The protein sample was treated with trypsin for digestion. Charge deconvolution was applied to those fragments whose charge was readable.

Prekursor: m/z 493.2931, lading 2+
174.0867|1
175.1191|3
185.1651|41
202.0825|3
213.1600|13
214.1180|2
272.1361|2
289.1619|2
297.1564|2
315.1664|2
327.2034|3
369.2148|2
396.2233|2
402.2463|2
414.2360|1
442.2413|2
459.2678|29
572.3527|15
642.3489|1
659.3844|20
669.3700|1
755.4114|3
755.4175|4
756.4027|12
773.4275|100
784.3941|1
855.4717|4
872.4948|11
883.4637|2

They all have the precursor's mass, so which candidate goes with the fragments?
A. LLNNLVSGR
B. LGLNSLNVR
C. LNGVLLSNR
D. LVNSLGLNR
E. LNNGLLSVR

LVNSLGLNR, choice D. Matched ions (b and y): 2 for A, 2 for B, 3 for C, 11 for D and 2 for E.

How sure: 0.99
Explained peaks:
175.1191 y1
289.1619 y2
402.2463 y3
459.2678 y4
572.3527 y5
659.3844 y6
773.4275 y7
872.4948 y8
213.1600 b2
327.2034 b3
414.2360 b4
272.1361 y2-NH3
442.2413 y4-NH3
755.4175 y7-H2O
756.4027 y7-NH3
855.4717 y8-NH3
396.2233 b4-H2O
185.1651 a2
174.0867 internal NS-CO
202.0825 internal NS
214.1180 internal VN
297.1564 internal NSL-H2O
315.1664 internal NSL